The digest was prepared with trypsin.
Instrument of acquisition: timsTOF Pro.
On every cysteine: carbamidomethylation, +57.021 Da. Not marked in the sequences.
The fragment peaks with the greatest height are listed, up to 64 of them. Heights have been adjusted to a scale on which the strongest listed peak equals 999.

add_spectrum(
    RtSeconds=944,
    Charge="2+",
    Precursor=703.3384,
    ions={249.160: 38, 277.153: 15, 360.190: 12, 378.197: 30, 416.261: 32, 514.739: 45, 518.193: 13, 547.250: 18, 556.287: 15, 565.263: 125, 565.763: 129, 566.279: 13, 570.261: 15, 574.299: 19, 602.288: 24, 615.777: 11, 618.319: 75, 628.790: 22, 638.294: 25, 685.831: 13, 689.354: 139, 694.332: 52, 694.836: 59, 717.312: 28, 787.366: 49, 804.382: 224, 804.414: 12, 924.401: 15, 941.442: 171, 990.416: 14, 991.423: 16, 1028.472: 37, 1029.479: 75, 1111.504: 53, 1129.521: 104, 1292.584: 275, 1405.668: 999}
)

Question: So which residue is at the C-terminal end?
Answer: Arginine (R).

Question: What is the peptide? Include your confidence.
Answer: IYTSHDASDQIR (0.99)

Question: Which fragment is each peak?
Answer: precursor 1405.668, y11 1292.584, y7 804.382, y8 941.442, y6 689.354, y10^2+ 13C 565.763, y10^2+ 565.263, y10 1129.521, y5 618.319, precursor-18^2+ 13C 694.836, y10-18 1111.504, precursor-18^2+ 694.332, y9^2+ 514.739, a2 249.160, y9 1028.472, y3 416.261, b3 378.197, b6 717.312, b5 602.288, a5 574.299, b9 13C 991.423, b2 277.153, b9 990.416, b3-18 360.190

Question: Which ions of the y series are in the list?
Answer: y3, y5, y6, y7, y8, y9, y10 and y11.

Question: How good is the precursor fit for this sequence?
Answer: Theoretical m/z 703.3390; mass error -0.8 ppm.

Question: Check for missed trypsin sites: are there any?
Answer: None.